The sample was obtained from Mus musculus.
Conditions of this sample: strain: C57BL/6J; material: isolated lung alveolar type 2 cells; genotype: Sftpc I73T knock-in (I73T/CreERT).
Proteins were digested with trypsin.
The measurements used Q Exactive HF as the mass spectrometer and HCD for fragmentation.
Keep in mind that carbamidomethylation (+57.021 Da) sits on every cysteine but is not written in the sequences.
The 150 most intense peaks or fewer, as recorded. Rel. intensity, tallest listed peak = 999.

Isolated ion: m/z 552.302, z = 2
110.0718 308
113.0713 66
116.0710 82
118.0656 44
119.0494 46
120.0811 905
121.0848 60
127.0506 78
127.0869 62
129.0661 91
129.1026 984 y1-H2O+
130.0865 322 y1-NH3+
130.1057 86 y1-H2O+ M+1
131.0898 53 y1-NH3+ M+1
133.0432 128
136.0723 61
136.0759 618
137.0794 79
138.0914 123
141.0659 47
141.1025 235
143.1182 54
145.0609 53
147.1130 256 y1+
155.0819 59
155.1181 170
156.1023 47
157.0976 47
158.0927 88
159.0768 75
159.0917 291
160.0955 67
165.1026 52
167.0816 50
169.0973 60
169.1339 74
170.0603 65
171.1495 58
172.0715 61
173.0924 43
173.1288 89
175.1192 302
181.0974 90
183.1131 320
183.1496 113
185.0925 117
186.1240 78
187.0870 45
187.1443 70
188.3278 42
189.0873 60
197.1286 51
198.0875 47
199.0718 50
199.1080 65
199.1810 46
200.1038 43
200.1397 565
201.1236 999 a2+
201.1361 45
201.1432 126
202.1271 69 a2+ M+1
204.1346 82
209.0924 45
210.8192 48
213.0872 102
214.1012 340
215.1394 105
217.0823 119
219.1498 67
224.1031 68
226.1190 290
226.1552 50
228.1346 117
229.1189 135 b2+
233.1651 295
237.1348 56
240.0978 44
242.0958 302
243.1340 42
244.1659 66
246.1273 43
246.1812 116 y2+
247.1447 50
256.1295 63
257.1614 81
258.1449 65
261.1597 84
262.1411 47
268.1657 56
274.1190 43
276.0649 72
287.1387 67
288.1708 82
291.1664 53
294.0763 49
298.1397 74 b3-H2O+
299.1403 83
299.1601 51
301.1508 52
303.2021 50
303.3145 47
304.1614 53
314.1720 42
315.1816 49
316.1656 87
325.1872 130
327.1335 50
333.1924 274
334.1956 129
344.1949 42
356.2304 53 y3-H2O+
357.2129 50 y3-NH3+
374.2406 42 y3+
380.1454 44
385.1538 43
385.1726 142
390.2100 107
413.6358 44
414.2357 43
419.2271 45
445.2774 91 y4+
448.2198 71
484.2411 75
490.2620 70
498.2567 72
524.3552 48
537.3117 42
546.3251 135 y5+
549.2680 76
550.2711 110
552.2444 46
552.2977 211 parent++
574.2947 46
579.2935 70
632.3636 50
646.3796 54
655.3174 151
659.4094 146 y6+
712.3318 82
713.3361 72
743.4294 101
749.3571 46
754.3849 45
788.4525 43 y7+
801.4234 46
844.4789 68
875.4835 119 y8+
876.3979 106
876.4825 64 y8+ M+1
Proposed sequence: DLSELTAQVK
Certainty: 0.99
Taxon: Mus musculus | Residues whose order the peaks leave open: D1-L2